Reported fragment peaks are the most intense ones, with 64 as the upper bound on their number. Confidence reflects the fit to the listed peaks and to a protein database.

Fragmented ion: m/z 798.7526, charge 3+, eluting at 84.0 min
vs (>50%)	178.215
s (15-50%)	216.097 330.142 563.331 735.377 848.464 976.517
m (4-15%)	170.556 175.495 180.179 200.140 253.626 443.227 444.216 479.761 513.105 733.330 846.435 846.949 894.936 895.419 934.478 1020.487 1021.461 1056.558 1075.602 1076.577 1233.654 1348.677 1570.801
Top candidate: SQNIFLTK[GG]DGTVQLGDFGIAR (99%)
Modifications: a diglycine remnant of ubiquitin on K8
Calculated monoisotopic mass: 2393.2339 Da
Precursor error: +0.9 ppm
Explained intensity: 48%
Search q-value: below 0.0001
Protein: Serine/threonine-protein kinase Nek1 (NEK1, Q96PY6)
Residues: 131-151
Protein's organism: Homo sapiens
Observed mass: 2393.236 Da
Residues whose order the peaks leave open: S1-Q2, F5-L6, T7-K8, G10-T11, G15-D16, F17-R21
Identified fragments: b2 (216.097) | b3 (330.142) | b4 (443.227) | y9-18(2+) (479.761) | y5 (563.331) | y7 (735.377) | y15(2+) (846.435) | y8 (848.464) | y9 (976.517) | y10 (1075.602) | y12 (1233.654) | y13 (1348.677)

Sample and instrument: Species of origin: Homo sapiens. The proteins were cleaved with trypsin. Instrument: Orbitrap Fusion Lumos (fragmentation by HCD).